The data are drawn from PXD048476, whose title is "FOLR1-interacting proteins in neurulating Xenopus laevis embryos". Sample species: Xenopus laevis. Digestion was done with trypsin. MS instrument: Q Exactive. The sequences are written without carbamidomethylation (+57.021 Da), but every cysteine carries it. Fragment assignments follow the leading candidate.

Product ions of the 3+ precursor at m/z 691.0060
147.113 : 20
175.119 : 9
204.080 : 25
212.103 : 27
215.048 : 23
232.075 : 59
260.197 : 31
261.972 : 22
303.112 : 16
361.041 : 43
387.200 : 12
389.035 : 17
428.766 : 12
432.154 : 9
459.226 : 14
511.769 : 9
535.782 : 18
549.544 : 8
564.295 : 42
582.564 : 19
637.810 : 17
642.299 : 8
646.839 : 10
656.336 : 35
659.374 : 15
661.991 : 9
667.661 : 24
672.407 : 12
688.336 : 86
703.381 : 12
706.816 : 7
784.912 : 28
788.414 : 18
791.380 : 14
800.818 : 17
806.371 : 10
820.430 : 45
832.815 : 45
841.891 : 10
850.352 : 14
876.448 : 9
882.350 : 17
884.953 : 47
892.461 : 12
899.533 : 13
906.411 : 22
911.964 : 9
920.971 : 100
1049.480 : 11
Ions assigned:
m/z 147.113: y1 +K
m/z 260.197: y2 +L
m/z 659.374: y6
m/z 788.414: y7 +E
m/z 511.769: y9 2+ +PH
m/z 646.839: y11 2+ +RN
m/z 703.381: y12 2+ +I
m/z 784.912: y13 2+ +Y
m/z 820.430: y14 2+ +A
m/z 884.953: y15 2+ +E
m/z 232.075: b2 +AC
m/z 303.112: b3 +A
m/z 432.154: b4 +E
m/z 1049.480: b9
m/z 642.299: b11 2+ +PH
m/z 706.816: b12 2+ +E
m/z 806.371: b14 2+ +AQ
m/z 841.891: b15 2+ +A
m/z 906.411: b16 2+ +E
m/z 911.964: y16-NH3 2+
m/z 204.080: a2
Best hit: ACAEAYIRNPHEAQAELK - 0.99
PTMs: only the fixed ones | Chemical formula: C88H139N27O29S | Calculated monoisotopic mass: 2069.9953 Da | Precursor error: +0.4 ppm | Cleavages seen: 13 of 17